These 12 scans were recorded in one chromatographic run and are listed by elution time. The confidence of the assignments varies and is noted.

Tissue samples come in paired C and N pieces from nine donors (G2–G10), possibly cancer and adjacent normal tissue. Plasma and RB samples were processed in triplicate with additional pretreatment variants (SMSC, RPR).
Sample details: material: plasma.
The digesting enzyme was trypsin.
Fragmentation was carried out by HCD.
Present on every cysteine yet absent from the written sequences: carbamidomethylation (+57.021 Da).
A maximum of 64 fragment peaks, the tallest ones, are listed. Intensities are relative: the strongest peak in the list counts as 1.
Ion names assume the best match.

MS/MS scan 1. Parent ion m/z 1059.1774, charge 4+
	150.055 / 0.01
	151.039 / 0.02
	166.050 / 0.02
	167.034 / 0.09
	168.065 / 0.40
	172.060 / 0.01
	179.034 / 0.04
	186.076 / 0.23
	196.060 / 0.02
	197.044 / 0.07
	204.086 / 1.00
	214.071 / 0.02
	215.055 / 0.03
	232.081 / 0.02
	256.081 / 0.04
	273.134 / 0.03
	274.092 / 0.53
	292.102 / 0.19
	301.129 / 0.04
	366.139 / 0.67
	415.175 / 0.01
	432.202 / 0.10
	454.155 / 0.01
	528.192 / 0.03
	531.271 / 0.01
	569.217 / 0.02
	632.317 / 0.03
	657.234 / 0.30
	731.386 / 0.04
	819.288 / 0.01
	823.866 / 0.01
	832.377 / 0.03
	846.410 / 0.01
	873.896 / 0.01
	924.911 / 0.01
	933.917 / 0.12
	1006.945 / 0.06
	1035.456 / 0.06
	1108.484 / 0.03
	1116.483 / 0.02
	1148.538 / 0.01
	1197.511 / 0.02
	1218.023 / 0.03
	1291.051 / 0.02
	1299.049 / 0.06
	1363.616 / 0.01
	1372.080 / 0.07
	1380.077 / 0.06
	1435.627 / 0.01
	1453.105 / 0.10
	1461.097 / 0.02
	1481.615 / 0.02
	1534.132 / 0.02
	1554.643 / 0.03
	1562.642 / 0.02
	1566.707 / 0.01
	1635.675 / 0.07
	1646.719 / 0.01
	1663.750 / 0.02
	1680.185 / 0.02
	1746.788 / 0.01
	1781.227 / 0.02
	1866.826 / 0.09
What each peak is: [(204.086, "oxonium HexNAc"), (366.139, "oxonium HexHexNAc"), (274.092, "oxonium NeuAc-H2O"), (168.065, "oxonium HexNAc-2H2O"), (657.234, "oxonium HexHexNAcNeuAc"), (186.076, "oxonium HexNAc-H2O"), (292.102, "oxonium NeuAc"), (933.917, "Y1++"), (432.202, "y_3+"), (1866.826, "Y1+"), (1035.456, "Y2++"), (301.129, "b_2+"), (731.386, "y_6+"), (832.377, "Y0++"), (528.192, "oxonium Hex2HexNAc"), (632.317, "y_5+"), (273.134, "a_2+"), (1663.750, "Y0+"), (1116.483, "Y3++"), (1197.511, "Y4++"), (531.271, "y_4+"), (1363.616, "y_12+"), (415.175, "y_3-NH3+"), (1148.538, "y_10+"), (846.410, "y_7+")]
Hits:
1. HYTNSSQDVTVPCR with an N-glycan of about 2570 Da, composition not settled, probability 0.90

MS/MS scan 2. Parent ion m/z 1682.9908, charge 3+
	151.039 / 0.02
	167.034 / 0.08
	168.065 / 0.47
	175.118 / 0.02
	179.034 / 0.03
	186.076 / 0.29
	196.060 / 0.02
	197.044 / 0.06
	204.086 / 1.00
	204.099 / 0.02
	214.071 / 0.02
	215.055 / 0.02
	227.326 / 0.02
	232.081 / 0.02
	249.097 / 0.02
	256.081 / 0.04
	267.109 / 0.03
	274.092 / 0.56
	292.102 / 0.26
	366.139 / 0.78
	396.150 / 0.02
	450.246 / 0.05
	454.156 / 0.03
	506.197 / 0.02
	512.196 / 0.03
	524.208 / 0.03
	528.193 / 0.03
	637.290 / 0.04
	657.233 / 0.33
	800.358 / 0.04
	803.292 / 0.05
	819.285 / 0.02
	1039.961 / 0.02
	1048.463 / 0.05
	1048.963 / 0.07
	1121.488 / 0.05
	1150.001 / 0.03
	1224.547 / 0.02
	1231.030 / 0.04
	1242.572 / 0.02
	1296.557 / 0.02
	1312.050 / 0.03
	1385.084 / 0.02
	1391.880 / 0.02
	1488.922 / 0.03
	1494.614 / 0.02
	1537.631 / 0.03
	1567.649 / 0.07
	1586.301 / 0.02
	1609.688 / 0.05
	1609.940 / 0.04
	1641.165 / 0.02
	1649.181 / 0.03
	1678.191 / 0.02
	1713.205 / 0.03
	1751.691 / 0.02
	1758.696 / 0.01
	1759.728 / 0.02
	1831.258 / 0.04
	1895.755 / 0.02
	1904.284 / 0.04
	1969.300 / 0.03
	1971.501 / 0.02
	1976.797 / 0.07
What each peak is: [(204.086, "oxonium HexNAc"), (366.139, "oxonium HexHexNAc"), (274.092, "oxonium NeuAc-H2O"), (168.065, "oxonium HexNAc-2H2O"), (657.233, "oxonium HexHexNAcNeuAc"), (186.076, "oxonium HexNAc-H2O"), (292.102, "oxonium NeuAc"), (1048.963, "Y1++ isotope"), (450.246, "y_3+"), (1121.488, "Y1+Fuc++"), (1048.463, "Y1++"), (1609.688, "y_14-NH3+"), (637.290, "b_6+"), (800.358, "b_7+"), (1231.030, "Y3++"), (267.109, "b_2+"), (528.193, "oxonium Hex2HexNAc"), (512.196, "oxonium HexHexNAcFuc"), (1150.001, "Y2++"), (1312.050, "Y4++"), (524.208, "b_5+"), (249.097, "b_2-H2O+"), (396.150, "b_3+"), (506.197, "b_5-H2O+"), (175.118, "y_1+")]
Hits:
1. EHEGAIYPDNTTDFQR plus an N-glycan near 3153 Da; its composition is open, taking the precursor as the M+1 isotope peak, probability 0.90

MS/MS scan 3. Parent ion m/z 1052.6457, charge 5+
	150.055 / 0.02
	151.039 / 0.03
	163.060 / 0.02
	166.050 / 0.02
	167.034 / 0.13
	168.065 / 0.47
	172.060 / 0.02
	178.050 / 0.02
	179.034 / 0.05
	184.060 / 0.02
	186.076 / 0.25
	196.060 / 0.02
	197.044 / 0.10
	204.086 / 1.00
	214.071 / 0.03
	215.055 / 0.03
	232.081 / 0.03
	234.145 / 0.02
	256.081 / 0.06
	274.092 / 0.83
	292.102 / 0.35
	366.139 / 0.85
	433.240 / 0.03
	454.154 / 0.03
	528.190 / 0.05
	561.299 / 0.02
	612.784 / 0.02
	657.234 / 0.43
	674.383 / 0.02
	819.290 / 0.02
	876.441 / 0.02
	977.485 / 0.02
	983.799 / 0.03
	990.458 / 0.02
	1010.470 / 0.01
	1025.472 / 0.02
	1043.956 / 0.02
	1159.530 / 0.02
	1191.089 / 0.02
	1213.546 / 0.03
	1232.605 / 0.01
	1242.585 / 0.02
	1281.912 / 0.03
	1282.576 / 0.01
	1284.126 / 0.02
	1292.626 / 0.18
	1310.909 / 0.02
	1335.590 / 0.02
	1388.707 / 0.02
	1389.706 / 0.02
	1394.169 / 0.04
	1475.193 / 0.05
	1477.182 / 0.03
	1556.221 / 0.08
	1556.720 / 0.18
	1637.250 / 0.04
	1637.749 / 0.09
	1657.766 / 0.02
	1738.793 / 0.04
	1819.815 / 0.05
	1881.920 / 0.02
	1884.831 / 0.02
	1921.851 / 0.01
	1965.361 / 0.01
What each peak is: [(204.086, "oxonium HexNAc"), (366.139, "oxonium HexHexNAc"), (274.092, "oxonium NeuAc-H2O"), (168.065, "oxonium HexNAc-2H2O"), (657.234, "oxonium HexHexNAcNeuAc"), (292.102, "oxonium NeuAc"), (186.076, "oxonium HexNAc-H2O"), (1292.626, "Y1++"), (1556.720, "Y4++ isotope"), (1637.749, "Y5++ isotope"), (1556.221, "Y4++"), (1475.193, "Y3++"), (528.190, "oxonium Hex2HexNAc"), (1637.250, "Y5++"), (1394.169, "Y2++"), (433.240, "y_4+"), (983.799, "Y3+++"), (674.383, "y_6+"), (561.299, "y_5+"), (1389.706, "y_14+ isotope"), (1388.707, "y_14+"), (876.441, "y_8+"), (1191.089, "Y0++"), (977.485, "y_9+"), (234.145, "y_2+"), (1881.920, "y_18+")]
Hits:
1. NNATVHEQVGGPSLTSDLQAQSK plus an N-glycan near 2878 Da; its composition is open, probability 0.90

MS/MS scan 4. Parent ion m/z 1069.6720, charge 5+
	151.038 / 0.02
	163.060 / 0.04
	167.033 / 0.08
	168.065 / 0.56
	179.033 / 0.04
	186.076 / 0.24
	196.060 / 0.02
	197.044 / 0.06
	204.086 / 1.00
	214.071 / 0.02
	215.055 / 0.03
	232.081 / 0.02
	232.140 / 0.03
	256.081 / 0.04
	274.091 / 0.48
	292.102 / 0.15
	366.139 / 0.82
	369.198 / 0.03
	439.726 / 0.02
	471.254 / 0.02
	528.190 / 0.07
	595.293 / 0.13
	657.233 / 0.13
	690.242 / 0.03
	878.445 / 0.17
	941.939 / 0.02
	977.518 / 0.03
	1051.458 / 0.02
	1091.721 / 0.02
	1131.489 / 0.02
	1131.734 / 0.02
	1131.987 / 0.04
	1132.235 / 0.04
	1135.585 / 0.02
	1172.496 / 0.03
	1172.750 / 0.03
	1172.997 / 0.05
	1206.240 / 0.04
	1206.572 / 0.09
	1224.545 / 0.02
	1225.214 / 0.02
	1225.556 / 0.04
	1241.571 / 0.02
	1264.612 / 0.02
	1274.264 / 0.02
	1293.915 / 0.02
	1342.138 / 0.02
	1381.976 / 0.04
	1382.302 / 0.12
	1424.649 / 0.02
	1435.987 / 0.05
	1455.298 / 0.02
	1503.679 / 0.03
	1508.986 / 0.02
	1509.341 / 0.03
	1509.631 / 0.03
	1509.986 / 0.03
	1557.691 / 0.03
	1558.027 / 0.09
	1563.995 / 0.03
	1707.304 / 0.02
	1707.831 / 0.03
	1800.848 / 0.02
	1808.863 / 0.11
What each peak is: [(204.086, "oxonium HexNAc"), (366.139, "oxonium HexHexNAc"), (168.065, "oxonium HexNAc-2H2O"), (186.076, "oxonium HexNAc-H2O"), (878.445, "y_8+"), (595.293, "y_5+"), (1382.302, "Y4+++ isotope"), (1808.863, "Y1++"), (1206.572, "Y1+++ isotope"), (528.190, "oxonium Hex2HexNAc"), (1435.987, "Y5+++"), (1381.976, "Y4+++"), (1206.240, "Y1+++"), (232.140, "y_2+"), (977.518, "y_9+"), (369.198, "y_3+"), (1241.571, "y_23++"), (439.726, "y_8++"), (1424.649, "y_13+"), (1707.304, "Y0++"), (471.254, "b_5+")]
Hits:
1. SLGNVNFTVSAEALESQELCGTEVPSVPEHGR with an N-glycan of about 1931 Da, composition not settled, probability 0.90

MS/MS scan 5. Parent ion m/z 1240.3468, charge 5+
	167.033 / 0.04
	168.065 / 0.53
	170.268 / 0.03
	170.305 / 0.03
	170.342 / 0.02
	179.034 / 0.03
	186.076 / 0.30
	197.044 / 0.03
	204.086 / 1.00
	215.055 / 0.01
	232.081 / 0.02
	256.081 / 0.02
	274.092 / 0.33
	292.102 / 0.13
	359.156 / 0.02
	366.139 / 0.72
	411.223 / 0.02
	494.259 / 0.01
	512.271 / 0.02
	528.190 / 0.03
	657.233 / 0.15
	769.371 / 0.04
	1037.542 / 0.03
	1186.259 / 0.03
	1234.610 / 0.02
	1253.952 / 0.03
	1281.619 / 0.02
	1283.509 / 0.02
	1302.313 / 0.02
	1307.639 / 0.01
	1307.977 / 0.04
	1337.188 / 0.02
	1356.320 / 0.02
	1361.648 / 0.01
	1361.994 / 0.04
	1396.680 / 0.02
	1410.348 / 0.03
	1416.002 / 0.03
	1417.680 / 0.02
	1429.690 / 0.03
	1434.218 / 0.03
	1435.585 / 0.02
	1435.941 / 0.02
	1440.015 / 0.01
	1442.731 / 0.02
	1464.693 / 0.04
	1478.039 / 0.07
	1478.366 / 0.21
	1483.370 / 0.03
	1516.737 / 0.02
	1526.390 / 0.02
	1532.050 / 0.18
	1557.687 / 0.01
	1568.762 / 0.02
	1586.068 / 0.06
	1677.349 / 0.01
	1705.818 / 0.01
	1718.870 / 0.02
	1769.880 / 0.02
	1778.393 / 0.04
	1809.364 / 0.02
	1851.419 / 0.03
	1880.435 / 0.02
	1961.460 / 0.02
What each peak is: none made
Hits: unknown

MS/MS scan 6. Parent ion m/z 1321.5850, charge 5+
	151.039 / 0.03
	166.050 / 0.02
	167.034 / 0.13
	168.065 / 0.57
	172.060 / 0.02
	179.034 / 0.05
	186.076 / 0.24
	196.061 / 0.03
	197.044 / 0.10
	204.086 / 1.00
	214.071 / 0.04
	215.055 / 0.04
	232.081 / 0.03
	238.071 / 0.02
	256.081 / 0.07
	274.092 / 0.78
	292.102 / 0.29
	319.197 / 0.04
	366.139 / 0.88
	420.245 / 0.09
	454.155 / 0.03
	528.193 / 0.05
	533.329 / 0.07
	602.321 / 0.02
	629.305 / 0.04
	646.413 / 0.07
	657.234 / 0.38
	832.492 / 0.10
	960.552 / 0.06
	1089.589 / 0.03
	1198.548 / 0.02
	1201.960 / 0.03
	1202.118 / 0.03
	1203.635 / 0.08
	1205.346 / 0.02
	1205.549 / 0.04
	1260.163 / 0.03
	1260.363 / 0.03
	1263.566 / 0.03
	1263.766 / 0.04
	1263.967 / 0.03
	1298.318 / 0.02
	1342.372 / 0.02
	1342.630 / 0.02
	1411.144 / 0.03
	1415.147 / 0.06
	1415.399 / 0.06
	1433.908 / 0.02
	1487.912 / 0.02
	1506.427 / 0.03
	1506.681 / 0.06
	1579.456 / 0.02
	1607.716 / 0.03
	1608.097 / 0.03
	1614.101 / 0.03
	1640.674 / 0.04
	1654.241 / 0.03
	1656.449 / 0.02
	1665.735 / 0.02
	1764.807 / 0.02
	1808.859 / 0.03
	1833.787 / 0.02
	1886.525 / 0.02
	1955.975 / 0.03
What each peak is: none made
Hits: none found

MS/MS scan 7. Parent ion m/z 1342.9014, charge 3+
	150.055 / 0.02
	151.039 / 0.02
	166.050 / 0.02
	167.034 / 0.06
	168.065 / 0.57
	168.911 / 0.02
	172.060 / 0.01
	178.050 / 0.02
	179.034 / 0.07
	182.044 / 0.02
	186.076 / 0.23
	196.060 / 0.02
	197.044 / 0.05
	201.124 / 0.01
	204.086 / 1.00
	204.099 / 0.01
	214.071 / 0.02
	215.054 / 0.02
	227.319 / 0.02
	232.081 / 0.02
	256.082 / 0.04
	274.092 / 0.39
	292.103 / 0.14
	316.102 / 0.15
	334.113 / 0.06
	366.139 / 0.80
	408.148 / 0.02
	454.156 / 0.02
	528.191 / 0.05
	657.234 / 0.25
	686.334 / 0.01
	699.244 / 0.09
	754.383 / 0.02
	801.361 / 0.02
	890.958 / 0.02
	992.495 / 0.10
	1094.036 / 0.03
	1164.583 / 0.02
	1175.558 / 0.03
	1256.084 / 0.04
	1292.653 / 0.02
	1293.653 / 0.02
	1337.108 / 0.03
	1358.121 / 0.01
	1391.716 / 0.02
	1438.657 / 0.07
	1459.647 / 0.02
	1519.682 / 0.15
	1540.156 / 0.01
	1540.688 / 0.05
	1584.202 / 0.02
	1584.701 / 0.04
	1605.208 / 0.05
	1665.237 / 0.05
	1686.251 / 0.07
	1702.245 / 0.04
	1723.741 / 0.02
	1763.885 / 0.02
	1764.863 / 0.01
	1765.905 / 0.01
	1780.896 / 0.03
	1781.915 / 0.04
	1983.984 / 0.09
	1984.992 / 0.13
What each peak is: [(204.086, "oxonium HexNAc"), (366.139, "oxonium HexHexNAc"), (168.065, "oxonium HexNAc-2H2O"), (274.092, "oxonium NeuAc-H2O"), (657.234, "oxonium HexHexNAcNeuAc"), (186.076, "oxonium HexNAc-H2O"), (292.103, "oxonium NeuAc"), (1984.992, "Y1+ isotope"), (992.495, "Y1++"), (1983.984, "Y1+"), (528.191, "oxonium Hex2HexNAc"), (1256.084, "Y4++"), (1780.896, "Y0+"), (1094.036, "Y2++"), (1337.108, "Y5++"), (1293.653, "b_11+ isotope"), (1292.653, "b_11+"), (1391.716, "b_12+"), (754.383, "y_6+"), (890.958, "Y0++"), (1164.583, "b_10+"), (801.361, "b_7+"), (686.334, "b_6+"), (201.124, "a_2+")]
Hits:
1. DLQSLEDILHQVEN(+2245.80)K, probability 0.90
Elemental formula: C162H264N28O89
Precursor mass error: -4.2 ppm

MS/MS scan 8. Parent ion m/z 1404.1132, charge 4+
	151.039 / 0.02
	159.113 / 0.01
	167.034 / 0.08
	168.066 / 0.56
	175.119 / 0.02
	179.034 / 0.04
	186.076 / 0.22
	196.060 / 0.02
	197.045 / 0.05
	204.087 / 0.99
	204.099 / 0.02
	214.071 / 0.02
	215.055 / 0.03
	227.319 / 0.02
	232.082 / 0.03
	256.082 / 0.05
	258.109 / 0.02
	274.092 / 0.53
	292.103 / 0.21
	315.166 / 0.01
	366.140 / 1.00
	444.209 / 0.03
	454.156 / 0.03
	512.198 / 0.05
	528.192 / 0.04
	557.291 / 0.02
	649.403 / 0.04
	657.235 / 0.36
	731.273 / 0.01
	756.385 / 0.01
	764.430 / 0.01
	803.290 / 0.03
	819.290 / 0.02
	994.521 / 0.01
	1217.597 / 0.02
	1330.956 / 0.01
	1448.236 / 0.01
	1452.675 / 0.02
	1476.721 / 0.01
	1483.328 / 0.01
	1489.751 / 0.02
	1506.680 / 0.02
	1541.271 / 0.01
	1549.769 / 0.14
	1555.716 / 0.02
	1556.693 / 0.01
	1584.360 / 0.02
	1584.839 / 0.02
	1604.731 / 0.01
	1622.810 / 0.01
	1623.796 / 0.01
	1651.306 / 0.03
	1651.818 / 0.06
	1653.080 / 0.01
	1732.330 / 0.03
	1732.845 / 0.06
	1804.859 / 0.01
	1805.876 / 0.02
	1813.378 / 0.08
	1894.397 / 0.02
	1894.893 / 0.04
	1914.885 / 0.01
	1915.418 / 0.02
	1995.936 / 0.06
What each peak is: [(366.140, "oxonium HexHexNAc"), (204.087, "oxonium HexNAc"), (168.066, "oxonium HexNAc-2H2O"), (274.092, "oxonium NeuAc-H2O"), (657.235, "oxonium HexHexNAcNeuAc"), (186.076, "oxonium HexNAc-H2O"), (292.103, "oxonium NeuAc"), (1549.769, "Y1++"), (1813.378, "Y4++"), (1732.845, "Y3++ isotope"), (1651.818, "Y2++ isotope"), (512.198, "oxonium HexHexNAcFuc"), (528.192, "oxonium Hex2HexNAc"), (1894.893, "Y5++ isotope"), (649.403, "y_5+"), (444.209, "b_4+"), (1651.306, "Y2++"), (1732.330, "Y3++"), (557.291, "b_5+"), (1894.397, "Y5++"), (258.109, "internal QE"), (175.119, "y_1+"), (764.430, "y_6+"), (159.113, "a_2+"), (315.166, "b_3+"), (1622.810, "Y1+Fuc++"), (756.385, "b_7+"), (994.521, "y_8+"), (1448.236, "Y0++")]
Hits:
1. SVQEIQATFFYFTPN(+2715.96)KTEDTIFLR with an M+2 precursor, probability 0.90
Elemental formula: C239H368N38O115

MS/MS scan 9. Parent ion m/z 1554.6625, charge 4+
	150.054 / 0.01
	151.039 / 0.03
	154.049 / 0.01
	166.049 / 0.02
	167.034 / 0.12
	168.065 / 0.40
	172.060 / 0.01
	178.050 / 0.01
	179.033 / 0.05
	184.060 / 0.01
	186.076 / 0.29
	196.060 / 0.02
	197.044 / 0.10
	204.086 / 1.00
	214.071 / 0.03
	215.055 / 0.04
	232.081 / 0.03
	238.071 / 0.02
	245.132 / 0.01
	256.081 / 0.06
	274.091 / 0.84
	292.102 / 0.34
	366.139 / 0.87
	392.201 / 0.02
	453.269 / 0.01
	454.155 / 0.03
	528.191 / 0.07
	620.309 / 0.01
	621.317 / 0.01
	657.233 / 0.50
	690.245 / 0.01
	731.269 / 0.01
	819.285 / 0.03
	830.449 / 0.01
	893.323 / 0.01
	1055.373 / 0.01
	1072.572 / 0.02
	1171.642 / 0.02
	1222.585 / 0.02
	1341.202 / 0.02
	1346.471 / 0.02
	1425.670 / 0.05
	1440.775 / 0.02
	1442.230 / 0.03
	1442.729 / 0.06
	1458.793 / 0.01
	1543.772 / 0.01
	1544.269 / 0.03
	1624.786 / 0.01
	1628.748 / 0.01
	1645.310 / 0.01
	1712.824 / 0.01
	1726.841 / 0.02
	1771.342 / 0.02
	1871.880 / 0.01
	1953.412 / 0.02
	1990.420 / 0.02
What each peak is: [(204.086, "oxonium HexNAc"), (366.139, "oxonium HexHexNAc"), (274.091, "oxonium NeuAc-H2O"), (657.233, "oxonium HexHexNAcNeuAc"), (168.065, "oxonium HexNAc-2H2O"), (292.102, "oxonium NeuAc"), (186.076, "oxonium HexNAc-H2O"), (528.191, "oxonium Hex2HexNAc"), (1442.729, "Y1++ isotope"), (1544.269, "Y2++ isotope"), (1442.230, "Y1++"), (392.201, "b_3+"), (1171.642, "b_10+"), (1440.775, "b_13-H2O+"), (1072.572, "b_9+"), (1222.585, "y_12+"), (1458.793, "b_13+"), (453.269, "internal EPIL"), (245.132, "b_2+"), (1543.772, "Y2++"), (830.449, "b_7+"), (621.317, "y_6+"), (1624.786, "Y3++"), (620.309, "b_5+")]
Hits:
1. MLFVEPILEVSSLPTTNSTTNSATK carrying about 3535 Da of N-glycan of unsettled composition, probability 0.90

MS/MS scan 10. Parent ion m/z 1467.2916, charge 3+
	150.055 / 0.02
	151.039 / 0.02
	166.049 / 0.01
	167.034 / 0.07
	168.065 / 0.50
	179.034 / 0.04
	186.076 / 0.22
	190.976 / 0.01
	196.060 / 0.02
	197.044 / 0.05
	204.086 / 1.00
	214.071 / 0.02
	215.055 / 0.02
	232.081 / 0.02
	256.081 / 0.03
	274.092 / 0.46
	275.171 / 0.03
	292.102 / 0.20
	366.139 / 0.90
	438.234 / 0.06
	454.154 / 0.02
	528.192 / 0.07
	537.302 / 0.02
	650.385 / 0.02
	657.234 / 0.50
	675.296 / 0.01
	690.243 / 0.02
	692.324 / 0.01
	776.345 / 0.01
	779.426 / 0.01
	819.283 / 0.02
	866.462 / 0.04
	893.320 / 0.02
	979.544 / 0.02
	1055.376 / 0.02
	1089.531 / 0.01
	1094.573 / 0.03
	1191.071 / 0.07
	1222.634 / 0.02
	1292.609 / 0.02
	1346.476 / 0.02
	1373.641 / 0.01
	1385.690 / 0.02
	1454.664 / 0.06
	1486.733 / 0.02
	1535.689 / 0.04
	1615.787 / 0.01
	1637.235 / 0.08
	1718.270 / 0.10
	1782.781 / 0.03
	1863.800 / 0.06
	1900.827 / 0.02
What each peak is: [(204.086, "oxonium HexNAc"), (366.139, "oxonium HexHexNAc"), (657.234, "oxonium HexHexNAcNeuAc"), (168.065, "oxonium HexNAc-2H2O"), (274.092, "oxonium NeuAc-H2O"), (186.076, "oxonium HexNAc-H2O"), (292.102, "oxonium NeuAc"), (1191.071, "Y1++"), (528.192, "oxonium Hex2HexNAc"), (438.234, "y_4+"), (1454.664, "Y4++"), (866.462, "y_8+"), (1535.689, "Y5++"), (275.171, "y_3+"), (1094.573, "y_10+"), (1385.690, "y_12+"), (537.302, "y_5+"), (1222.634, "y_11+"), (1486.733, "y_13+"), (979.544, "y_9+"), (650.385, "y_6+"), (1292.609, "Y2++"), (1373.641, "Y3++"), (1089.531, "Y0++"), (675.296, "b_6-NH3+"), (692.324, "b_6+"), (1615.787, "y_14+"), (779.426, "y_7+"), (776.345, "b_7-NH3+")]
Hits:
1. SLTFNETYQDISELVYGAK, glycosylated (about 2222 Da of glycan, composition uncertain), probability 0.90

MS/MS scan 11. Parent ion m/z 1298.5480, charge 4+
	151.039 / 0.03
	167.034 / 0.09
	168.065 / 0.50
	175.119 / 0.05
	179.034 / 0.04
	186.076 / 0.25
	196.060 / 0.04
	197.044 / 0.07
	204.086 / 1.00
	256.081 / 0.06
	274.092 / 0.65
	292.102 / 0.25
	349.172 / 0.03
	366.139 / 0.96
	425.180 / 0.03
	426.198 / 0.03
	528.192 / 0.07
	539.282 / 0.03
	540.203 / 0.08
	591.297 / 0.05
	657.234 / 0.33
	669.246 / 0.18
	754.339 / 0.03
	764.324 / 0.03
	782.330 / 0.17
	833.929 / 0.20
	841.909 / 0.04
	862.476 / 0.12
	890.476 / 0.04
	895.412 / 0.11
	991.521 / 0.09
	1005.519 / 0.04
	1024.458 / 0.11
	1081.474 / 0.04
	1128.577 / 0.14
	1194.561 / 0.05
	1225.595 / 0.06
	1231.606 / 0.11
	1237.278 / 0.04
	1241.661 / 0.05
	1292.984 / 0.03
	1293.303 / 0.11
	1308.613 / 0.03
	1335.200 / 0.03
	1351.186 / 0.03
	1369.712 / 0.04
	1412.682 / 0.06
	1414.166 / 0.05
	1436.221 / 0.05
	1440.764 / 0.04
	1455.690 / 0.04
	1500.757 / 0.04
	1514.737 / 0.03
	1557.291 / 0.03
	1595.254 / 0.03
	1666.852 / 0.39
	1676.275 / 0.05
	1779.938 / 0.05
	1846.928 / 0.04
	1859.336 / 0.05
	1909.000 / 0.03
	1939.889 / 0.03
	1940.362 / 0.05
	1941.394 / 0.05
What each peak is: none made
Hits: no reliable match

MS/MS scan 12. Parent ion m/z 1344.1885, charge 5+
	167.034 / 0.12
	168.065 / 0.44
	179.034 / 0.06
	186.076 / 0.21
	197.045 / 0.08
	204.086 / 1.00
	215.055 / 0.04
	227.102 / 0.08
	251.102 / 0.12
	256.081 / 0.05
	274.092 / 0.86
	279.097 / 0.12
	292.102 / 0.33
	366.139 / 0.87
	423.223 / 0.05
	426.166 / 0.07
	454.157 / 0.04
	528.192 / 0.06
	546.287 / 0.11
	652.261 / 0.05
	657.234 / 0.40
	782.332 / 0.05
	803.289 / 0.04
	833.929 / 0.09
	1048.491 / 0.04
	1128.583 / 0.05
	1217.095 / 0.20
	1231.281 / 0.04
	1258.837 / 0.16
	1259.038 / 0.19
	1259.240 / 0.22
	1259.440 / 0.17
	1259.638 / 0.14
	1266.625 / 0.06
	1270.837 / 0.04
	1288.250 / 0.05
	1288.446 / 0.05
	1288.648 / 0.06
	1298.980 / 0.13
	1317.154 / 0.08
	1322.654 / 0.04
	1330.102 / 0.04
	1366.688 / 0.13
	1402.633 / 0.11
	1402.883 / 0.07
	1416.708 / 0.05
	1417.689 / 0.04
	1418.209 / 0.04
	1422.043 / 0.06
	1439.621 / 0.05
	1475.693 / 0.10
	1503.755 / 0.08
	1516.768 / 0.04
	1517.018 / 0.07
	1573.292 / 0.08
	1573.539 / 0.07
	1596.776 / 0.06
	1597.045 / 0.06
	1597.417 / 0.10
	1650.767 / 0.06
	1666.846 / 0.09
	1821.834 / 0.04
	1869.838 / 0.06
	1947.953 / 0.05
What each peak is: none made
Hits: unidentified